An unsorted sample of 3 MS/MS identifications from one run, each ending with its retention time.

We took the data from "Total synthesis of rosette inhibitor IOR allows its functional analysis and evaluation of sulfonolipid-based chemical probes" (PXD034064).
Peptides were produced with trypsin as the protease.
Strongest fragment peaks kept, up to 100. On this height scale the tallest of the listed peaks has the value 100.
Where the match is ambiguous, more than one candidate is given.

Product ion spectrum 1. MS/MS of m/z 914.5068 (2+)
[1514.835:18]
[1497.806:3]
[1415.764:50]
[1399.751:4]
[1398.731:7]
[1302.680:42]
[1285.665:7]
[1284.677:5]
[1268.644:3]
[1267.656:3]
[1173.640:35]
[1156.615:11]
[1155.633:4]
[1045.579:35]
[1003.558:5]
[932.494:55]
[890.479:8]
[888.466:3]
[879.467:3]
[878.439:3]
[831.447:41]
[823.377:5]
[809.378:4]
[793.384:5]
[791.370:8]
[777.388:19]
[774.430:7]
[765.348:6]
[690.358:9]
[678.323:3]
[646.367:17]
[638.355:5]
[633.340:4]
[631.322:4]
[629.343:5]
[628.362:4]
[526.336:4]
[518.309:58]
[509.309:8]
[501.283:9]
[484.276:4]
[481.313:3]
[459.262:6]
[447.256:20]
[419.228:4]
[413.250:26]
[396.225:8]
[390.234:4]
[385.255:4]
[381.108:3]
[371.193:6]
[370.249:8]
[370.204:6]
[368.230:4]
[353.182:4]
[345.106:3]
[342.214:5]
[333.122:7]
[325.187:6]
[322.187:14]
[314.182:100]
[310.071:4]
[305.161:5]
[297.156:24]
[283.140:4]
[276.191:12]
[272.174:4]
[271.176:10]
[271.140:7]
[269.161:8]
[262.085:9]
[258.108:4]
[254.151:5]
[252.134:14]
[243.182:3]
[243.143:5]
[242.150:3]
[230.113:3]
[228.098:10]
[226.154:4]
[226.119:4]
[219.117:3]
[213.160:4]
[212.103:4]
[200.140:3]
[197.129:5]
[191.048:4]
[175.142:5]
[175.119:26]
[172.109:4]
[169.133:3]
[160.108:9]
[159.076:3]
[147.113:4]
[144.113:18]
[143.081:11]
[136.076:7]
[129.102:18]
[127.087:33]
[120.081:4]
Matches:
* AAK[+43.0058]VLEQLTGQQPVFR	90%
Interpreted peaks:
mz,ion
175.12,y1
322.19,y2
518.31,y4
646.37,y5
774.43,y6
831.45,y7
932.49,y8
1045.58,y9
1173.64,y10
1302.68,y11
1415.76,y12
1514.84,y13
143.08,b2
314.18,b3
413.25,b4
526.34,b5
305.16,y2-NH3
501.28,y4-NH3
629.34,y5-NH3
1155.63,y10-H2O
1156.62,y10-NH3
1284.68,y11-H2O
1285.67,y11-NH3
1398.73,y12-NH3
1497.81,y13-NH3
297.16,b3-NH3
396.23,b4-NH3
509.31,b5-NH3
638.36,b6-NH3
385.26,a4
159.08,internal TG
169.13,internal PV-CO
197.13,internal PV
213.16,internal VL
226.12,internal QP
230.11,internal EQ-CO
242.15,internal QL
243.14,internal AK[+43.0058]
243.18,internal K[+43.0058]V-CO
258.11,internal EQ
271.18,internal K[+43.0058]V
325.19,internal QPV
342.21,internal AK[+43.0058]V
353.18,internal LEQ-H2O
371.19,internal LEQ
484.28,internal LEQL
120.08,imm F
Eluted at 70.3 min

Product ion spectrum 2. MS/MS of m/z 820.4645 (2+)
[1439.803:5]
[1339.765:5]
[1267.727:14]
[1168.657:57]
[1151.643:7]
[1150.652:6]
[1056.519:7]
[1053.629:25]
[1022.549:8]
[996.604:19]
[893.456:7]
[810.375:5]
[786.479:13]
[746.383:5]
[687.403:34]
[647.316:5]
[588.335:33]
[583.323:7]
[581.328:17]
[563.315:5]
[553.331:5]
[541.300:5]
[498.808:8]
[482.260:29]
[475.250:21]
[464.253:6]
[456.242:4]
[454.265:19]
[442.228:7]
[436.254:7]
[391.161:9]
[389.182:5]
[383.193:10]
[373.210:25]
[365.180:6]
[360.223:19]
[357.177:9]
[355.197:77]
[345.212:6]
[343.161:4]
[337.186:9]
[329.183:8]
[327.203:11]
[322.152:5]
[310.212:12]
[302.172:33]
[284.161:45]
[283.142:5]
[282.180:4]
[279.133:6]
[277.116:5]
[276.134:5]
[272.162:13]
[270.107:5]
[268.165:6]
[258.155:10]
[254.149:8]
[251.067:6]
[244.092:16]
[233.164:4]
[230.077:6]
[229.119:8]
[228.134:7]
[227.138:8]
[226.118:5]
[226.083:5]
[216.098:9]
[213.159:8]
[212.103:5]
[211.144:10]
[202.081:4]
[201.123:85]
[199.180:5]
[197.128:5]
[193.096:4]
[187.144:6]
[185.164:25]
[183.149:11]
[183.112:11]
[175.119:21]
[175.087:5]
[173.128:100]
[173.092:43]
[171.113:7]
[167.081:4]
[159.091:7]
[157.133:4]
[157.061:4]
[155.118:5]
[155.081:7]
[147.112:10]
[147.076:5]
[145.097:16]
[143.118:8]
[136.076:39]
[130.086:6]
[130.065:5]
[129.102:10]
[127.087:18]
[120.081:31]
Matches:
* TVTAVN[+0.9840]GPLVVLDNVK	99%
Interpreted peaks:
mz,ion
147.11,y1
360.22,y3
475.25,y4
588.34,y5
687.40,y6
786.48,y7
996.60,y9
498.81,y9^2+
1053.63,y10
1168.66,y11
1267.73,y12
1439.80,y14
201.12,b2
302.17,b3
373.21,b4
129.10,y1-H2O
130.09,y1-NH3
1150.65,y11-H2O
183.11,b2-H2O
284.16,b3-H2O
355.20,b4-H2O
454.27,b5-H2O
173.13,a2
345.21,a4
127.09,internal GP-CO
143.12,internal AV-CO
145.10,internal TA-CO
155.08,internal GP
171.11,internal AV
173.09,internal TA
183.15,internal PL-CO
185.16,internal LV-CO
202.08,internal DN-CO
211.14,internal PL
213.16,internal LV
229.12,internal LD
230.08,internal DN
254.15,internal VTA-H2O
268.17,internal GPL
270.11,internal N[+0.9840]GP
272.16,internal VTA
310.21,internal PLV
343.16,internal LDN
383.19,internal N[+0.9840]GPL
442.23,internal VLDN
Eluted at 75.0 min

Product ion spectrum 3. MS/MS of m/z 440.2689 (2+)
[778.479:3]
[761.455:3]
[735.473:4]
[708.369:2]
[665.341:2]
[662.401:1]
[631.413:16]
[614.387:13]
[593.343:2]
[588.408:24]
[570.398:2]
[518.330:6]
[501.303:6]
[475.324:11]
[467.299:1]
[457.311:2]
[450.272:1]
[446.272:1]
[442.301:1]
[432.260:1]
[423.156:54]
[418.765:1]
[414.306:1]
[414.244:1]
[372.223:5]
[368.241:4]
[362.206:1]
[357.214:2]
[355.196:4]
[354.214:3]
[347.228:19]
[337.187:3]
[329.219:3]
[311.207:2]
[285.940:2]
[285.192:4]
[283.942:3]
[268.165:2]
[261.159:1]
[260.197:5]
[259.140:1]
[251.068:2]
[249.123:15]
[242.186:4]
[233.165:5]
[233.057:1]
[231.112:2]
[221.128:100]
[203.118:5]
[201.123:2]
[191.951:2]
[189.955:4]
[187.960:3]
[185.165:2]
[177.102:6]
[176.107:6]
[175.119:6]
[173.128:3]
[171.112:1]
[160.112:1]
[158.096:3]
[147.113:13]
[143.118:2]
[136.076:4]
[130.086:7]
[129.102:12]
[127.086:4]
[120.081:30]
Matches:
* TFLK[+43.0058]SIK	90%
Interpreted peaks:
mz,ion
147.11,y1
260.20,y2
347.23,y3
518.33,y4
631.41,y5
778.48,y6
249.12,b2
362.21,b3
129.10,y1-H2O
130.09,y1-NH3
242.19,y2-H2O
329.22,y3-H2O
501.30,y4-NH3
614.39,y5-NH3
761.46,y6-NH3
231.11,b2-H2O
221.13,a2
173.13,internal SI-CO
201.12,internal SI
233.17,internal FL-CO
259.14,internal K[+43.0058]S
261.16,internal FL
285.19,internal LK[+43.0058]
354.21,internal LK[+43.0058]S-H2O
372.22,internal LK[+43.0058]S
432.26,internal FLK[+43.0058]
120.08,imm F
Eluted at 47.9 min